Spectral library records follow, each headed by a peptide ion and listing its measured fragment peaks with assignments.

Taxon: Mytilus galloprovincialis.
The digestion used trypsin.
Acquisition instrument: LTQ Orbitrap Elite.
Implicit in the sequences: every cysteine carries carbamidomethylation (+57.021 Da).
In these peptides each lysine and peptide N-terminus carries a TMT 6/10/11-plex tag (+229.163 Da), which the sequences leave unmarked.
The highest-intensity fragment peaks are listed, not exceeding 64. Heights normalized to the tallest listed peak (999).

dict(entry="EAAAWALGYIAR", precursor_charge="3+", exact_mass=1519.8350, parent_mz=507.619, mz=[1512.472, 1475.002, 1432.716, 1420.657, 1322.935, 1238.119, 1109.499, 1096.893, 976.835, 938.547, 864.494, 860.292, 829.439, 818.619, 763.446, 762.430, 758.403, 730.406, 714.412, 703.583, 700.383, 692.411, 686.643, 675.742, 672.386, 668.388, 641.344, 629.343, 620.016, 616.418, 599.170, 590.440, 579.325, 572.324, 569.422, 556.734, 544.330, 522.303, 501.287, 481.078, 473.292, 430.249, 405.213, 376.276, 364.258, 359.240, 359.213, 342.215, 334.176, 261.269, 257.256, 253.242, 249.159, 246.157, 230.170, 229.130, 221.092, 193.097, 187.087, 185.128, 175.119, 159.092, 157.133, 136.076], int=[51, 47, 46, 46, 41, 44, 50, 41, 38, 39, 32, 34, 183, 33, 295, 33, 285, 106, 64, 40, 68, 340, 30, 30, 35, 38, 49, 76, 38, 61, 32, 34, 717, 999, 43, 30, 97, 97, 522, 30, 63, 163, 49, 78, 33, 61, 70, 50, 122, 78, 160, 170, 49, 51, 117, 109, 39, 60, 73, 33, 128, 735, 84, 173], annotation=["", "", "", "", "", "", "", "", "", "", "", "", "b6", "", "y7", "", "b5", "a5", "", "", "", "y6", "", "", "", "", "", "", "", "", "", "", "y5", "b4", "", "", "a4", "y4", "b3", "", "a3", "b2", "ALGY internal", "", "", "y3", "b1", "y3-17", "LGY internal", "", "", "", "", "y2", "tag ion", "y2-17", "GY internal", "GY-28 internal", "", "AL internal", "y1", "Imm-W", "AL-28 internal", "Imm-Y"])
Confidence: 0.99